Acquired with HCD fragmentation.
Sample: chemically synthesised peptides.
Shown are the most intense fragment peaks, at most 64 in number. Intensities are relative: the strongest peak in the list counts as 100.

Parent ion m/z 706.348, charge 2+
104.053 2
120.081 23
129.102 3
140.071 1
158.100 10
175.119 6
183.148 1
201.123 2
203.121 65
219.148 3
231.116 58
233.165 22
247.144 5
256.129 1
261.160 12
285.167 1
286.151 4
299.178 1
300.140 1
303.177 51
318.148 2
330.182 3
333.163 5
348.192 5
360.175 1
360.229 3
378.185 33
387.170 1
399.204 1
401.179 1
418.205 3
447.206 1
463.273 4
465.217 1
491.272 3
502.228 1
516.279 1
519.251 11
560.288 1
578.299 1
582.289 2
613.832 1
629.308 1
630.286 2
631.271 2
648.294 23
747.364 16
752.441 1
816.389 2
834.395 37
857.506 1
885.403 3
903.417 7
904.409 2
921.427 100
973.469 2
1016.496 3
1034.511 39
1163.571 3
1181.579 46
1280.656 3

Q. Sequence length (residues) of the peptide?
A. Residues: 12.

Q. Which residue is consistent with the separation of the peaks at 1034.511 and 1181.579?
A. The peaks are 147.068 apart, matching phenylalanine (F) with residue mass 147.068.

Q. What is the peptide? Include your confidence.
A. MVFLSSVETDQR (prob. 0.99)

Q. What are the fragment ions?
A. immonium M = 104.053 | immonium F = 120.081 | y1+ = 175.119 | internal LS = 201.123 | a2+ = 203.121 | internal VF-CO = 219.148 | b2+ = 231.116 | internal FL-CO = 233.165 | internal VF = 247.144 | internal FL = 261.160 | y2-H2O+ = 285.167 | y2-NH3+ = 286.151 | y2+ = 303.177 | internal FLS-H2O = 330.182 | internal FLS = 348.192 | b3-H2O+ = 360.175 | internal VFL = 360.229 | b3+ = 378.185 | y3-NH3+ = 401.179 | y3+ = 418.205 | a4+ = 463.273 | b4+ = 491.272 | y4-NH3+ = 502.228 | y4+ = 519.251 | b5-H2O+ = 560.288 | b5+ = 578.299 | y10-H2O++ = 582.289 | y5-H2O+ = 630.286 | y5-NH3+ = 631.271 | y5+ = 648.294 | y6+ = 747.364 | y7-H2O+ = 816.389 | y7+ = 834.395 | y8-H2O+ = 903.417 | y8-NH3+ = 904.409 | y8+ = 921.427 | y9-H2O+ = 1016.496 | y9+ = 1034.511 | y10-H2O+ = 1163.571 | y10+ = 1181.579 | y11+ = 1280.656